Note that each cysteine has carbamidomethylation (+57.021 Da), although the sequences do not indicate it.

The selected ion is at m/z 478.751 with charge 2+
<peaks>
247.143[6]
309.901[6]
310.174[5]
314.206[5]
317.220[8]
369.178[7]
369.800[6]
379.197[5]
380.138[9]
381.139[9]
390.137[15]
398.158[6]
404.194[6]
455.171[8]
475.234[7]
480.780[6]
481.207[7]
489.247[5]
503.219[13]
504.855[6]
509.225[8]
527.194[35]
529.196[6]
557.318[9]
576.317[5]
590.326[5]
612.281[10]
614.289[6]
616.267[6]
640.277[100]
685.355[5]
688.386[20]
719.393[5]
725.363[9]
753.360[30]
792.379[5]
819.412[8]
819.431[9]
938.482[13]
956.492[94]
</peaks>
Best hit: HMEELIGK 99%
Chemical formula: C41H69N11O13S | Share of listed intensity explained: 67% | Cleavages seen: 5 of 7 | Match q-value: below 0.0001 | Protein match: Cell envelope integrity protein EipB (eipB, Q2YRJ0) | Residues whose order the peaks leave open: G7-K8
Assigned peaks: [(317.22, "y3"), (380.14, "b3-H2O"), (390.14, "internal-MEE"), (503.22, "internal-MEEL"), (527.19, "b4"), (612.28, "a5"), (640.28, "b5"), (688.39, "y6"), (725.36, "a6"), (753.36, "b6"), (792.38, "b7-H2O"), (819.43, "y7"), (956.49, "parent")]

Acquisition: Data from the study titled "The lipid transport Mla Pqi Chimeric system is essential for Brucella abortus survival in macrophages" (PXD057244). Organism: Brucella abortus. Sample conditions: material: cell lysate; extract: Strep-tag affinity pull-down of MpcA (MagStrep XT beads). Protein digestion was performed with trypsin. Spectra from timsTOF Pro.